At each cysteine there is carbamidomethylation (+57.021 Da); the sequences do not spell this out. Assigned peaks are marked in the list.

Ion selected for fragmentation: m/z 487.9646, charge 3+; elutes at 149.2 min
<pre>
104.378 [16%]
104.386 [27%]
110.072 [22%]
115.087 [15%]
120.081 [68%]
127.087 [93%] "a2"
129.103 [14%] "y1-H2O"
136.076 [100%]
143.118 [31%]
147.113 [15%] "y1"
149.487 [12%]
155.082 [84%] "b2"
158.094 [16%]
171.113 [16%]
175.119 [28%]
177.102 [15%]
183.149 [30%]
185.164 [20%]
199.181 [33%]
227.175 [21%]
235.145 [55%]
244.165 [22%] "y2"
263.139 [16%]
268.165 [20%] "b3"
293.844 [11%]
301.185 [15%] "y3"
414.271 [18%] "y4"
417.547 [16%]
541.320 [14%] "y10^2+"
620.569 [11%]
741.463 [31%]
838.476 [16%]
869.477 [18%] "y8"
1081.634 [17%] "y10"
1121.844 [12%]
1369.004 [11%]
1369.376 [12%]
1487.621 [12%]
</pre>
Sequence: GPLILVSRPDLGPK
Reliability: 0.99
Elemental formula: C67H116N18O18 | Backbone bonds with an ion: 8 of 13 | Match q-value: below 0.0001 | From protein: Tripartite tricarboxylate transporter family receptor (L490_2592, A0ABR4REV9) | Residues: 134-147 | Taxon: Bordetella bronchiseptica | Residues whose order the peaks leave open: G1-P2, L5-V6, S7-D10

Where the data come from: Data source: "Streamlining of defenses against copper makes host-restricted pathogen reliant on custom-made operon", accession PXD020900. Sample species: Bordetella bronchiseptica. Recorded for this sample: material: cells; medium: Stainer-Scholte medium. The digesting enzyme was trypsin. Instrument = Q Exactive.